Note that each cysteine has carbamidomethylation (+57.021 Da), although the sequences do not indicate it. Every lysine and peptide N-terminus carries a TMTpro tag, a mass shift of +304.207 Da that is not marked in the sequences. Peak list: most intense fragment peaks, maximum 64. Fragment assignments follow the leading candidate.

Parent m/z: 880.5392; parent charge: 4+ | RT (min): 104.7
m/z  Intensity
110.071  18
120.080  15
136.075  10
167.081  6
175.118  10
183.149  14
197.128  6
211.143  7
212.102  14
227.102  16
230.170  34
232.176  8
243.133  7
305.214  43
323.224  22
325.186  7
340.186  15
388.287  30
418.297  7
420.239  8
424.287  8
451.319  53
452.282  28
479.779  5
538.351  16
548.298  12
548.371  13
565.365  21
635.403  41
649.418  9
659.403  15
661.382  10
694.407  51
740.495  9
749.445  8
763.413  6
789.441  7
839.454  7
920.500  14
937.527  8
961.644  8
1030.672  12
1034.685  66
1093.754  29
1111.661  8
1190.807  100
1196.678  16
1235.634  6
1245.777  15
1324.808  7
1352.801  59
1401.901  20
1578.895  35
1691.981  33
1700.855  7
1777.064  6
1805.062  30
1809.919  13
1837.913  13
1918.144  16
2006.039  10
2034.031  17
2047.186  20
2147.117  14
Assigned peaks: y1 = 451.32, y4 = 1093.75, y5 = 1190.81, y7 = 1401.90, b1 = 452.28, b2 = 565.37, b3 = 694.41, b5 = 920.50, b6 = 1352.80, b8 = 1578.90, b9 = 1691.98, b10 = 1805.06, b11 = 1918.14, b12 = 2047.19, a1 = 424.29, a6 = 1324.81, a10 = 1777.06, PL-CO internal = 183.15, PL internal = 211.14, PN internal = 212.10, EP internal = 227.10, LE internal = 243.13, LEP internal = 340.19, PEK internal = 659.40, PPLK internal = 740.50, F immonium = 120.08, tag ion = 305.21
Possible identities:
- FLEPEKPELILEAPNPPLKK 99%
PTMs: only the fixed ones
Calculated monoisotopic mass: 3518.1270 Da
Explained intensity: 57%
Backbone bonds with an ion: 14 of 19
Protein: tRNA pseudouridine synthase Pus10 (Pus10, Q9D3U0)
Position in protein: 51-70
Measured neutral mass: 3518.128 Da
Order not shown by the fragments: P4-E5, P7-E8, P14-N15, P17-K19

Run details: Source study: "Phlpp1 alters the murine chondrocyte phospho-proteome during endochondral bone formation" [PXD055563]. Sample organism: Mus musculus. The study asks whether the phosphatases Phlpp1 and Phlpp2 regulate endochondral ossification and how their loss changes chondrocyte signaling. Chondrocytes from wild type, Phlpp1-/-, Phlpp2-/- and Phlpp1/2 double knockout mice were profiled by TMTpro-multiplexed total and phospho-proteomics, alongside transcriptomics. Conditions of this sample: material: chondrocytes; extract: total protein (unenriched); fraction: 01. Peptides were generated by digestion with trypsin. Mass spectrometer used: Orbitrap Fusion Lumos.